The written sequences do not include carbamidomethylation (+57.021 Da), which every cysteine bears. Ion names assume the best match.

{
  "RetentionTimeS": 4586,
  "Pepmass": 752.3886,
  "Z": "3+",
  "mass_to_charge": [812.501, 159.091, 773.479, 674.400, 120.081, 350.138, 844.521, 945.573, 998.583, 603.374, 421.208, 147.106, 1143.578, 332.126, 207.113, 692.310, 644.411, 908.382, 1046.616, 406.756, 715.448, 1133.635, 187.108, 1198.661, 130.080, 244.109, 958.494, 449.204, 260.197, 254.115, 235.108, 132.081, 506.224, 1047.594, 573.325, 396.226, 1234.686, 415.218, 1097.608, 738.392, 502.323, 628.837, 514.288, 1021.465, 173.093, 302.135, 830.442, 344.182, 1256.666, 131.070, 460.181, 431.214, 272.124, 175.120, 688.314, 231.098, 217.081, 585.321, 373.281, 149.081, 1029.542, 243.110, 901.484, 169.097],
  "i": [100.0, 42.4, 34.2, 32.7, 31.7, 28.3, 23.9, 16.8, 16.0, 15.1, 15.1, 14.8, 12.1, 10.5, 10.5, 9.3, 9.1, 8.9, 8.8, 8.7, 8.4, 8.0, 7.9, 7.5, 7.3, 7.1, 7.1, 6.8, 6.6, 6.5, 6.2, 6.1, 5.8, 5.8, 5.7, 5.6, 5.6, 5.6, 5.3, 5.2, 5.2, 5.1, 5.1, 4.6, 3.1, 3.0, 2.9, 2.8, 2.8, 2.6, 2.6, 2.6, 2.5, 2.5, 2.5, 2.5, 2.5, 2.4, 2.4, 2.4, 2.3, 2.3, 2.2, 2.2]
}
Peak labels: y2 (260.197), y3 (373.281), y4 (502.323), y5 (603.374), y6 (674.400), y7 (773.479), y8 (844.521), y9 (945.573), y10 (1046.616), y11 (1133.635), y12 (1234.686), b2 (235.108), b3 (350.138), b4 (449.204), b5 (506.224), b6 (692.310), b8 (908.382), b9 (1021.465), b3-18 (332.126), a2 (207.113), a4 (421.208), internal-TA (173.093), internal-TD (217.081), internal-TE (231.098), internal-GW (244.109), internal-DVG (272.124), internal-SDV (302.135), internal-TEI (344.182), internal-ATEI (415.218), internal-TDIT (431.214), internal-GWTD (460.181), Imm-F (120.081), Imm-W (159.091)
Sequence: FSDVGWTDITSTTAVATEILK
Certainty: 99%
Elemental formula: C101H159N23O35; Calculated mass: 2254.1369 Da; Error: +3.1 ppm; Explained intensity: 57%; Bonds covered: 17 of 20; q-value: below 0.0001; From protein: Hypothetical glycine betaine/L-proline ABC transporter, periplasmic glycine betaine-binding protein (BruAb1_1566, Q57BU2); Taxon: Brucella abortus; Residues the ladder does not order: F1-S2, T7-D8, L20-K21
Likely also present: LPGGAIYSAAGANLWPAATAILR, charge 3, m/z 752.09; its peaks: y1 (175.120), b5 (396.226), y6 (644.411), y7 (715.448), y8 (812.501), b9 (830.442), b10 (901.484), y9 (998.583), b12 (1029.542), b13 (1143.578), b14 (1256.666)

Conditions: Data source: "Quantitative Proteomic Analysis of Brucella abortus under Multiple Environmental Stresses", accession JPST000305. The origin of the sample is Brucella abortus. Conditions of this sample: strain: 104-M; material: cells. Digest: trypsin. The instrument used was Q Exactive.